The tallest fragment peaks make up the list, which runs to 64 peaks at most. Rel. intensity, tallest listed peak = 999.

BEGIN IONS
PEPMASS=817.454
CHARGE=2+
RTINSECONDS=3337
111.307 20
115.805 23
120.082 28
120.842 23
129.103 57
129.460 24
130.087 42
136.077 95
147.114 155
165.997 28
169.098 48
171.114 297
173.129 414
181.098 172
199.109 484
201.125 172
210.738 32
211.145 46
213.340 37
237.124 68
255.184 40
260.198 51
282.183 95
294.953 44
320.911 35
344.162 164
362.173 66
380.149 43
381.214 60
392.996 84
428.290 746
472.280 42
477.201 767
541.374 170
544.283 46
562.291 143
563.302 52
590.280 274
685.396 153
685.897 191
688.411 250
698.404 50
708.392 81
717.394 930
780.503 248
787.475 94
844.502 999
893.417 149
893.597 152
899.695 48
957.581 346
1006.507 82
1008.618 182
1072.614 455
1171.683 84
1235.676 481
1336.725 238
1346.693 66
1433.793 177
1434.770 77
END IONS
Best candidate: SLPTYDLGVM[Oxidation]LPAIK [0.99]
Formula: C75H124N16O22S
Intensity explained: 86%
Backbone bonds with an ion: 12 of 14
Species: Homo sapiens
Neutral mass: 1632.893 Da
Order not fixed by the main ion series: S1-L2, P12-A13
Peak assignments: 129.103: y1-H2O, 130.087: y1-NH3, 136.077: imm(Y), 147.114: y1, 169.098: int PA, 171.114: int LG, 173.129: a2, 181.098: int PT-H2O, 199.109: int PT, 201.125: b2, 211.145: int LP, 260.198: y2, 282.183: int LPA, 344.162: int PTY-H2O, 362.173: int PTY, 380.149: int TYD, 381.214: b4-H2O, 428.290: y4, 477.201: int PTYD, 541.374: y5, 544.283: b5-H2O, 562.291: b5, 685.396: y13-CH4SO^2, 685.897: y13-CH4SO^2 M+1, 688.411: y6, 708.392: y13-H2O^2, 717.394: y13^2, 780.503: y8-CH4SO, 787.475: y7, 844.502: y8, 957.581: y9, 1008.618: y10-CH4SO, 1072.614: y10, 1171.683: y11-CH4SO, 1235.676: y11, 1336.725: y12, 1433.793: y13

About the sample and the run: Species sampled: Homo sapiens. Peptide fragmentation: HCD.